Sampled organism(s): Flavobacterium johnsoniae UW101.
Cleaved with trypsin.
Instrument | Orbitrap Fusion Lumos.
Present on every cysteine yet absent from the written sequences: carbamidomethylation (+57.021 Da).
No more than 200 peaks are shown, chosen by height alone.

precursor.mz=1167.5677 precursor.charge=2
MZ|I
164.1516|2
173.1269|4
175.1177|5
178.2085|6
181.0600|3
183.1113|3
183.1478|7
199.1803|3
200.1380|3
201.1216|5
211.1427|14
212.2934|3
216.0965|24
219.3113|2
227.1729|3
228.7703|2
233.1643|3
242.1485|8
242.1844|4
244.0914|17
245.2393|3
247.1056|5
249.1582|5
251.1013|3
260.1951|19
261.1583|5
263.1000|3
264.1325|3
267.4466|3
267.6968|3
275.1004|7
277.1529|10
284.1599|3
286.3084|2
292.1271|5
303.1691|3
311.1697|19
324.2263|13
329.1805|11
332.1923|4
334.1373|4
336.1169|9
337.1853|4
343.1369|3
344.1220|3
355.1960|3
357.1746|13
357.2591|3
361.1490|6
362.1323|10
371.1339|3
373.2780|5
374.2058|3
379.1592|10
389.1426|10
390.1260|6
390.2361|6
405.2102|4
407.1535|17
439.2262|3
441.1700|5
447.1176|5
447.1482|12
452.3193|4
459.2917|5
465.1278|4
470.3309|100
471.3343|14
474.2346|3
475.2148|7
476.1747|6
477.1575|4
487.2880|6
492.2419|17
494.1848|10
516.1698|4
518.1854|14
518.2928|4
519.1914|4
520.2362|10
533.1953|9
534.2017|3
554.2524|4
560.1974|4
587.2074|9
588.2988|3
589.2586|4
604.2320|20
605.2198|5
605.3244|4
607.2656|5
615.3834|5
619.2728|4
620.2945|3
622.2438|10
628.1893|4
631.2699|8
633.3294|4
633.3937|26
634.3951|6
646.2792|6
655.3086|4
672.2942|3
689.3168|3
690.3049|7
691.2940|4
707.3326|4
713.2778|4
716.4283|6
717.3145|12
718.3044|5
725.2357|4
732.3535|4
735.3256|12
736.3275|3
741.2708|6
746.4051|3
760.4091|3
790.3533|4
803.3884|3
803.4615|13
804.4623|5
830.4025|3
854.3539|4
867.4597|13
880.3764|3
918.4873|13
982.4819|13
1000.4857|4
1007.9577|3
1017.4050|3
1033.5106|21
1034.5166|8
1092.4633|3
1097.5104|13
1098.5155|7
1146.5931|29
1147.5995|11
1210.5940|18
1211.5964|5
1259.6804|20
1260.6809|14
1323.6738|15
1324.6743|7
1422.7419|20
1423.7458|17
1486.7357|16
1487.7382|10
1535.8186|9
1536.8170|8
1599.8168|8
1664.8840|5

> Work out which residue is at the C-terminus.
K (lysine).

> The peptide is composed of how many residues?
20 residues.

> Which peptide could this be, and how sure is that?
ISQYDGALYLLDDSM[+15.9949]YPLLK
Estimated probability: 0.90

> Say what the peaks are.
- 173.13: a2+
- 183.11: b2-H2O+
- 201.12: b2+
- 242.15: int. GAL
- 242.18: y2-H2O+
- 244.09: int. DGA
- 260.20: y2+
- 311.17: b3-H2O+
- 324.23: int. PLL
- 329.18: b3+
- 336.12: int. YDG
- 357.17: int. DGAL
- 361.15: int. SQY-H2O
- 373.28: y3+
- 374.21: int. YPL
- 379.16: int. SQY
- 390.24: int. LYL
- 405.21: int. GALY
- 407.15: int. QYD
- 452.32: y4-H2O+
- 465.13: int. DDSM[+15.9949]
- 470.33: y4+
- 471.33: y4+ isotope
- 474.23: b4-H2O+
- 475.21: b4-NH3+
- 487.29: int. YPLL
- 492.24: b4+
- 494.18: int. SQYD
- 589.26: b5-H2O+
- 607.27: b5+
- 633.39: y5+
- 634.40: y5+ isotope
- 646.28: b6-H2O+
- 707.33: a7+
- 716.43: y6-CH4SO+
- 717.31: b7-H2O+
- 718.30: b7-NH3+
- 735.33: b7+
- 736.33: b7+ isotope
- 803.46: y7-CH4SO+
- 804.46: y7-CH4SO+ isotope
- 830.40: b8-H2O+
- 867.46: y7+
- 918.49: y8-CH4SO+
- 982.48: y8+
- 1033.51: y9-CH4SO+
- 1034.52: y9-CH4SO+ isotope
- 1097.51: y9+
- 1098.52: y9+ isotope
- 1146.59: y10-CH4SO+
- 1147.60: y10-CH4SO+ isotope
- 1210.59: y10+
- 1211.60: y10+ isotope
- 1259.68: y11-CH4SO+
- 1260.68: y11-CH4SO+ isotope
- 1323.67: y11+
- 1324.67: y11+ isotope
- 1422.74: y12-CH4SO+
- 1423.75: y12-CH4SO+ isotope
- 1486.74: y12+
- 1487.74: y12+ isotope
- 1535.82: y13-CH4SO+
- 1536.82: y13-CH4SO+ isotope
- 1599.82: y13+

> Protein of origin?
Peptidase S24/S26A/S26B/S26C domain-containing protein (Fjoh_1827, A5FIW7), residues 127 to 146.

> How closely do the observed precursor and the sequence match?
The theoretical value, m/z 1167.5823, yields a relative error of -12.5 ppm.

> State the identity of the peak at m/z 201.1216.
m/z 201.1216: b2+, the first 2 residues (IS), charge 1+.